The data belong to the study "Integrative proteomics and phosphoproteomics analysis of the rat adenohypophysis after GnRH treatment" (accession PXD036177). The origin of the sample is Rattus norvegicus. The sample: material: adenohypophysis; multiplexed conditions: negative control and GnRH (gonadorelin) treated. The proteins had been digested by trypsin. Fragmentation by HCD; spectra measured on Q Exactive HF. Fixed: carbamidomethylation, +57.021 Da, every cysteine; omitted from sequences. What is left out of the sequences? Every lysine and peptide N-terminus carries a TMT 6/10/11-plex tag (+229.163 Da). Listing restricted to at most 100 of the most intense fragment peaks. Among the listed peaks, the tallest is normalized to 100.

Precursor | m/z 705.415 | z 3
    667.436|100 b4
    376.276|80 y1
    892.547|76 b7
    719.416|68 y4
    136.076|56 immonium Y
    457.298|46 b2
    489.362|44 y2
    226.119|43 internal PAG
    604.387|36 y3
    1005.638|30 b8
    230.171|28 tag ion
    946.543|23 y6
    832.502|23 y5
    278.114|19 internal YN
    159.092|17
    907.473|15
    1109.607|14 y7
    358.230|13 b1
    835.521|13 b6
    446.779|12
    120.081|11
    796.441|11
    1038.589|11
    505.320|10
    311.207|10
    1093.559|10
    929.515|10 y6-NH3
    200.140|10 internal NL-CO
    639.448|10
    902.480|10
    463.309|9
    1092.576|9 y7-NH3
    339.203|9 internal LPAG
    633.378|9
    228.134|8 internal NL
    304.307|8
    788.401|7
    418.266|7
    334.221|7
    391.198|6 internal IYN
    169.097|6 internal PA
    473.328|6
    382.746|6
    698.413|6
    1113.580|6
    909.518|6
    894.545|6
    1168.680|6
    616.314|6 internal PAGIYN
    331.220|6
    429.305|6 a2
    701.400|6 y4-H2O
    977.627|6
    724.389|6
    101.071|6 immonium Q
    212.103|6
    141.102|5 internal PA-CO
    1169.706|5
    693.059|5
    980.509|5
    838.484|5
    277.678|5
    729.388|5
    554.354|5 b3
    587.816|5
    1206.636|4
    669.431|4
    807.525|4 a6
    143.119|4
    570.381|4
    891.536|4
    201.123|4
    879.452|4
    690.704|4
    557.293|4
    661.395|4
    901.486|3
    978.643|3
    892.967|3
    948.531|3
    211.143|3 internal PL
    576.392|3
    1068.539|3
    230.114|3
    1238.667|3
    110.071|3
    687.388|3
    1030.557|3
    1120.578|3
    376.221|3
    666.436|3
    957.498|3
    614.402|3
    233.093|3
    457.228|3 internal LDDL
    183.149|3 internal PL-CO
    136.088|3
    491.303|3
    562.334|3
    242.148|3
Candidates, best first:
#1 QVPLPAGIYNLDDLK (high, 99%)
Mods: only the fixed ones
Formula: C92[13C]8H162N20[15N]2O27
Theoretical neutral mass: 2113.2189 Da
Matched intensity: 68%
Bond coverage: 13 of 14
Observed mass: 2113.223 Da